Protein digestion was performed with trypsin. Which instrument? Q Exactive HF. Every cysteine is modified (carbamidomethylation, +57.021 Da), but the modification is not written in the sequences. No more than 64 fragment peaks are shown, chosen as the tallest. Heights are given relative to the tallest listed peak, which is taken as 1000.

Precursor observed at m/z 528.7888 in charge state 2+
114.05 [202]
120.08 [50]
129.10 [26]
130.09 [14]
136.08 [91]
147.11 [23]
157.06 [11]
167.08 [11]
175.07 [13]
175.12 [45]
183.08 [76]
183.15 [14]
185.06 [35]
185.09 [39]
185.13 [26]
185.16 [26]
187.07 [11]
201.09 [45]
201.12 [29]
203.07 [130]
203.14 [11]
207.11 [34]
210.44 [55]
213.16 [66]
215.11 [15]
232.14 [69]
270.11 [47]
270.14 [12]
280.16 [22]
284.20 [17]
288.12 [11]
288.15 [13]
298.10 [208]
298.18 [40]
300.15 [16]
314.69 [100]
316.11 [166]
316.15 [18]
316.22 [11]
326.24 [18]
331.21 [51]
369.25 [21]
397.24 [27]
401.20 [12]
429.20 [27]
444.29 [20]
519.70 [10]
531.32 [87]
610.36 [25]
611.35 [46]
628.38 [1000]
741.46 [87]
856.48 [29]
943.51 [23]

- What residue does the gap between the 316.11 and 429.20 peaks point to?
  The spacing of 113.09 matches leucine or isoleucine (L/I), whose residue mass is 113.08.

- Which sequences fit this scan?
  {"(+42.01)-ASDLPSLVGR": "firm"}

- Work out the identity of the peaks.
  y_1 175.12; y_2 232.14; y_3 331.21; y_4 444.29; y_5 531.32; y_6 628.38; y_6^2 314.69; y_7 741.46; y_8 856.48; y_9 943.51; b_1 114.05; b_2 201.09; b_3 316.11; b_4 429.20; y_2-17 215.11; y_6-18 610.36; y_6-17 611.35; b_2-18 183.08; b_3-18 298.10; a_3 288.12; a_4 401.20; int PS-18 167.08; int SD-28 175.07; int SD-18 185.06; int PS 185.09; int LV-28 185.16; int SL 201.12; int SD 203.07; int LV 213.16; int LPS-18 280.16; int LPS 298.18; int SDL 316.15; int PSLV 397.24

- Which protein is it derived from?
  Dehydrogenase/reductase SDR family member 1-like (LOC116306536, A0A6P8IZ65, Actinia tenebrosa), residues 2 to 11.